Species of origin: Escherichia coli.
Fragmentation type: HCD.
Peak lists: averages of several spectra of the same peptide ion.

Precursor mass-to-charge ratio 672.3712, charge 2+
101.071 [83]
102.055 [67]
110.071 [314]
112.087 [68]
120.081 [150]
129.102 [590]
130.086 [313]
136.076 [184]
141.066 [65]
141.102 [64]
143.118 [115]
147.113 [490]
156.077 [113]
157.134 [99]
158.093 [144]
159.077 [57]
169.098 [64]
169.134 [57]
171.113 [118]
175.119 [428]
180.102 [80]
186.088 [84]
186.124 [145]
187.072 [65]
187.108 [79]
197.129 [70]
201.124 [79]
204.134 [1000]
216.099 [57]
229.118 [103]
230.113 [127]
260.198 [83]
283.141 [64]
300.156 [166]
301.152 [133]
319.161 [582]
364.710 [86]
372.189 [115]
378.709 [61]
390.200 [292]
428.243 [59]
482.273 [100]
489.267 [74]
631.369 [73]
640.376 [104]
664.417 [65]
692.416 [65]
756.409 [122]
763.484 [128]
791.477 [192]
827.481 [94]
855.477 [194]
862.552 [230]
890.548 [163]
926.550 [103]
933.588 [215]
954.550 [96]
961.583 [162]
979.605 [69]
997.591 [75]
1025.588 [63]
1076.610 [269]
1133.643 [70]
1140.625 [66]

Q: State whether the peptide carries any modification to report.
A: Yes, this peptide carries oxidation on M2 and deamidation on N10.

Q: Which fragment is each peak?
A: y1 at 147.113 | y2 at 204.134 | y3 at 319.161 | y4 at 390.200 | y5 at 489.267 | b6 at 756.409 | b6(2+) at 378.709 | b7 at 855.477 | b7(2+) at 428.243 | b8 at 954.550 | b9 at 1025.588 | y1-18 at 129.102 | y1-17 at 130.086 | y2-18 at 186.124 | y2-17 at 187.108 | y3-18 at 301.152 | y4-18 at 372.189 | b2-64 at 197.129 | b4-64 at 482.273 | b6-64 at 692.416 | b7-64 at 791.477 | b8-64 at 890.548 | b9-64 at 961.583 | b10-64 at 1076.610 | b11-64 at 1133.643 | a7 at 827.481 | a8 at 926.550 | a9 at 997.591 | parent-64(2+) at 640.376 | immonium E at 102.055 | immonium R-17 at 112.087

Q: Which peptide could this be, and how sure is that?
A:
1) LM(ox)ERPIVVAN(deam)GK (confidence 99%)

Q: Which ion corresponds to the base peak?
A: The peak at m/z 204.134 is assigned to y2, which represents the last 2 residues (GK), charge 1+.

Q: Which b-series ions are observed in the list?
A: b6, b7, b8 and b9.

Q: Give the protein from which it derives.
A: Uncharacterized protein YfgD (yfgD, P76569), residues 93 to 104.

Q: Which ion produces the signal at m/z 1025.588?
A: m/z 1025.588 is identified as b9, representing the first 9 residues (LMERPIVVA), charge 1+.